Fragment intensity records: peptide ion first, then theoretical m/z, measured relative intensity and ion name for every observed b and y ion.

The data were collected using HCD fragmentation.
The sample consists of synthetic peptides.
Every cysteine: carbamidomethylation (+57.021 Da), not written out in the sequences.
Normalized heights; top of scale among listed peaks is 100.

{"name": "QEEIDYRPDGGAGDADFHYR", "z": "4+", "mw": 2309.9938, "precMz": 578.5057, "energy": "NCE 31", "mz": [175.1190, 238.1242, 258.1085, 311.6584, 338.1823, 369.1719, 387.1510, 404.6905, 462.2039, 475.2412, 490.7147, 500.2351, 511.8992, 526.2332, 566.2536, 583.2547, 604.5959, 615.2620, 622.3096, 642.2906, 685.3048, 689.2946, 694.8075, 728.3190, 737.3365, 767.3451, 787.8395, 808.3737, 845.3530, 848.8768, 906.3903, 923.4006, 934.4265, 962.9323, 980.4221, 1027.4536, 1051.4592, 1377.5818], "intensity": [100, 54, 18, 92, 75, 62, 18, 65, 14, 75, 33, 7, 4, 26, 86, 9, 57, 4, 56, 21, 9, 6, 1, 1, 80, 5, 3, 36, 1, 5, 12, 20, 4, 10, 16, 3, 1, 1], "ion": ["y(1)+", "y(3)++", "b(2)+", "y(4)++", "y(2)+", "y(5)++", "b(3)+", "y(6)++", "y(7)++", "y(3)+", "y(8)++", "b(4)+", "y(14)+++", "y(9)++", "y(15)+++", "y(11)++", "y(16)+++", "b(5)+", "y(4)+", "y(17)+++", "y(18)+++", "y(13)++", "b(13)++", "y(19)+++", "y(5)+", "y(14)++", "b(15)++", "y(6)+", "b(16)++", "y(15)++", "y(16)++", "y(7)+", "b(7)+", "y(17)++", "y(8)+", "y(18)++", "y(9)+", "y(13)+"]}

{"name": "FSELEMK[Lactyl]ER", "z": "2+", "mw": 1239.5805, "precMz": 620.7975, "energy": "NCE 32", "mz": [175.1190, 235.1077, 304.1616, 364.1503, 477.2344, 504.2776, 635.3181, 764.3607, 877.4448, 1006.4874, 1093.5194], "intensity": [69, 48, 26, 25, 4, 38, 60, 100, 60, 47, 48], "ion": ["y(1)+", "b(2)+", "y(2)+", "b(3)+", "b(4)+", "y(3)+", "y(4)+", "y(5)+", "y(6)+", "y(7)+", "y(8)+"]}

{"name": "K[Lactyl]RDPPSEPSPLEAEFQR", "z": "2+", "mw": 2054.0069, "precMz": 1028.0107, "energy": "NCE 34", "mz": [175.1190, 303.1775, 357.2245, 450.2459, 472.2514, 579.2885, 582.2882, 650.3256, 703.3515, 738.8701, 743.8622, 753.3890, 779.3682, 792.3887, 882.4316, 979.4843, 989.5051, 1066.5164, 1076.5371, 1173.5898, 1276.6532, 1302.6324, 1389.6644, 1405.6958, 1476.7329, 1486.7173, 1583.7700, 1605.7755, 1698.7970, 1752.8439, 1880.9025], "intensity": [12, 2, 8, 10, 100, 2, 1, 13, 1, 1, 1, 3, 2, 16, 20, 1, 5, 5, 2, 33, 3, 3, 6, 10, 2, 7, 74, 8, 1, 2, 2], "ion": ["y(1)+", "y(2)+", "b(2)+", "y(3)+", "b(3)+", "y(4)+", "b(10)++", "y(5)+", "b(12)++", "b(13)++", "y(13)++", "b(6)+", "y(6)+", "y(14)++", "b(7)+", "b(8)+", "y(8)+", "b(9)+", "y(9)+", "y(10)+", "b(11)+", "y(11)+", "y(12)+", "b(12)+", "b(13)+", "y(13)+", "y(14)+", "b(14)+", "y(15)+", "b(15)+", "b(16)+"]}

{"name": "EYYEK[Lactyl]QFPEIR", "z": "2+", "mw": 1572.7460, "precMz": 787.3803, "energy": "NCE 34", "mz": [175.1190, 288.2030, 293.1132, 417.2456, 456.1765, 495.2744, 514.2984, 585.2191, 661.3668, 789.4254, 989.5414, 1118.5841, 1281.6473], "intensity": [41, 42, 54, 6, 9, 4, 100, 3, 67, 71, 64, 58, 40], "ion": ["y(1)+", "y(2)+", "b(2)+", "y(3)+", "b(3)+", "y(7)++", "y(4)+", "b(4)+", "y(5)+", "y(6)+", "y(7)+", "y(8)+", "y(9)+"]}

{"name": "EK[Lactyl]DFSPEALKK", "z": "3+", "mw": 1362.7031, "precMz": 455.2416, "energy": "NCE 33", "mz": [147.1128, 230.1681, 275.2078, 330.1660, 343.2158, 386.7318, 388.2918, 445.1929, 459.3289, 517.7795, 588.3715, 592.2613, 679.2933, 685.4243, 772.4564], "intensity": [42, 4, 48, 23, 86, 16, 25, 34, 74, 5, 49, 7, 15, 100, 29], "ion": ["y(1)+", "y(4)++", "y(2)+", "b(2)+", "y(6)++", "y(7)++", "y(3)+", "b(3)+", "y(4)+", "y(9)++", "y(5)+", "b(4)+", "b(5)+", "y(6)+", "y(7)+"]}

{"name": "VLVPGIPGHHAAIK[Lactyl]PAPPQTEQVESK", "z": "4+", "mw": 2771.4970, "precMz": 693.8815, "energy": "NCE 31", "mz": [147.1128, 213.1598, 234.1448, 312.2282, 360.1821, 363.1874, 409.2809, 410.7060, 462.2558, 466.3024, 474.7353, 488.2892, 520.6401, 523.2617, 571.7880, 575.3300, 579.3865, 589.3159, 590.3144, 607.3066, 651.7072, 719.3570, 728.4039, 731.9301, 755.8910, 812.4330, 820.4047, 948.4633, 1027.5809, 1045.5160, 1078.6156, 1097.5662, 1142.5688, 1182.6189, 1213.6060, 1310.6587, 1313.7030, 1694.8960], "intensity": [9, 100, 9, 15, 1, 3, 1, 1, 5, 1, 1, 4, 2, 10, 54, 5, 2, 1, 3, 1, 1, 2, 1, 8, 2, 1, 4, 4, 2, 21, 1, 2, 51, 1, 1, 11, 1, 2], "ion": ["y(1)+", "b(2)+", "y(2)+", "b(3)+", "y(6)++", "y(3)+", "b(4)+", "y(7)++", "y(4)+", "b(5)+", "y(8)++", "b(14)+++", "b(15)+++", "y(9)++", "y(10)++", "b(12)++", "b(6)+", "y(16)+++", "y(5)+", "y(11)++", "b(19)+++", "y(6)+", "b(21)+++", "b(14)++", "y(13)++", "y(14)++", "y(7)+", "y(8)+", "b(20)++", "y(9)+", "b(11)+", "y(20)++", "y(10)+", "y(22)++", "y(11)+", "y(12)+", "b(25)++", "y(15)+"]}

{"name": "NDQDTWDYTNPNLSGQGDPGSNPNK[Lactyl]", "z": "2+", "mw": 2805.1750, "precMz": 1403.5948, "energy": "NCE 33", "mz": [230.0771, 358.1357, 473.1627, 574.2103], "intensity": [57, 82, 100, 68], "ion": ["b(2)+", "b(3)+", "b(4)+", "b(5)+"]}

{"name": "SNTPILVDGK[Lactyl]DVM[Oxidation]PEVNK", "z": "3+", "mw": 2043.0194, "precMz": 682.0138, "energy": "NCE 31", "mz": [147.1128, 202.0822, 261.1557, 293.6634, 303.1299, 360.2242, 400.1827, 416.7153, 489.2667, 513.2667, 549.2955, 574.2868, 586.3195, 602.7975, 606.8090, 626.3508, 656.3432, 709.8452, 725.4192, 733.3549, 766.3873, 832.4233, 840.4462, 871.4557, 897.4677, 947.4503, 949.4642, 1097.5837, 1147.5664, 1204.5878, 1212.6107, 1319.6147, 1418.6832, 1531.7672], "intensity": [34, 52, 38, 9, 22, 24, 4, 1, 12, 6, 9, 7, 100, 1, 1, 7, 5, 1, 4, 33, 1, 26, 2, 7, 3, 33, 5, 3, 1, 5, 3, 6, 2, 1], "ion": ["y(1)+", "b(2)+", "y(2)+", "y(5)++", "b(3)+", "y(3)+", "b(4)+", "y(7)++", "y(4)+", "b(5)+", "b(10)++", "y(9)++", "y(5)+", "y(10)++", "b(11)++", "b(6)+", "b(12)++", "y(12)++", "b(7)+", "y(6)+", "y(13)++", "y(7)+", "b(8)+", "y(15)++", "b(9)+", "y(8)+", "b(17)++", "b(10)+", "y(9)+", "y(10)+", "b(11)+", "y(11)+", "y(12)+", "y(13)+"]}

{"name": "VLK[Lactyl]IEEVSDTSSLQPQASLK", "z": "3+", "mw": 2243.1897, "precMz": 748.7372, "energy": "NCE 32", "mz": [147.1128, 213.1598, 260.1969, 322.1923, 328.2049, 347.2289, 392.7262, 413.2758, 418.2660, 442.2604, 485.7764, 486.2797, 526.3599, 546.3246, 580.3195, 593.8137, 637.3297, 643.3774, 655.4025, 771.4359, 784.4451, 795.4045, 849.9434, 883.5135, 884.5200, 916.4678, 970.5455, 971.5520, 1016.5259, 1049.5493, 1058.5841, 1085.5725, 1159.6317, 1186.6201, 1274.6587, 1361.6907, 1460.7592], "intensity": [16, 19, 4, 10, 4, 10, 1, 42, 12, 9, 3, 2, 7, 4, 1, 5, 2, 100, 11, 24, 21, 1, 1, 19, 17, 2, 4, 21, 1, 1, 14, 4, 3, 2, 2, 3, 1], "ion": ["y(1)+", "b(2)+", "y(2)+", "y(6)++", "b(5)++", "y(3)+", "b(6)++", "b(3)+", "y(4)+", "b(7)++", "b(8)++", "y(9)++", "b(4)+", "y(5)+", "y(11)++", "b(10)++", "b(11)++", "y(6)+", "b(5)+", "y(7)+", "b(6)+", "y(15)++", "b(15)++", "b(7)+", "y(8)+", "y(17)++", "b(8)+", "y(9)+", "y(18)++", "b(19)++", "y(10)+", "b(9)+", "y(11)+", "b(10)+", "y(12)+", "y(13)+", "y(14)+"]}